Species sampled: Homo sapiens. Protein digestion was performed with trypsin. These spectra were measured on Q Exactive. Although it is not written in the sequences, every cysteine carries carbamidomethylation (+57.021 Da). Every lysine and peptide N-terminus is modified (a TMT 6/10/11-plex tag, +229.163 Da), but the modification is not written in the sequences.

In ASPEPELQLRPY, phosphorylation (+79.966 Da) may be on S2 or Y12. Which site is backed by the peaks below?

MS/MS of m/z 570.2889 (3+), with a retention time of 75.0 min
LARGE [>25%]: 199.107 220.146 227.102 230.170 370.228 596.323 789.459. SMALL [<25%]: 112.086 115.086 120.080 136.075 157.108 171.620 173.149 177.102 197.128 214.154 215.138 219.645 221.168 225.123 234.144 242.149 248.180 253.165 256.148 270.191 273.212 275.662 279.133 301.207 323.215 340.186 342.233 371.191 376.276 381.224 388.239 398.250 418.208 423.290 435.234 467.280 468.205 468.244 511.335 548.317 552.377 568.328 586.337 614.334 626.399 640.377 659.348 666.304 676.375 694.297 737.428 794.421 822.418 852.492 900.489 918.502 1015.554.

The location is S2: AS(+79.97)PEPELQLRPY. S2 accounts for y2 at 279.133, y5 at 676.375 and y6 at 789.459, which Y12 cannot do.

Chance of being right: 0.99
Fragment annotation: immonium R-NH3 (112.086), immonium Y (136.075), int(PE-CO) (199.107), int(LQ-CO) (214.154), int(PE) (227.102), tag ion (230.170), int(LQ) (242.149), int(LR) (270.191), a1 (273.212), y2 (279.133), b1 (301.207), int(PEL) (340.186), b2-H3PO4 (370.228), int(ELQ) (371.191), int(QLR) (398.250), y3-NH3 (418.208), y3 (435.234), b3-H3PO4 (467.280), b2 (468.205), int(PELQ) (468.244), int(LQLR) (511.335), y4 (548.317), b4-H3PO4 (596.323), y5-NH3 (659.348), a4 (666.304), y5 (676.375), b4 (694.297), int(PELQLR) (737.428), y6 (789.459), b6-H3PO4 (822.418), y7-H2O (900.489), y7 (918.502), y8 (1015.554)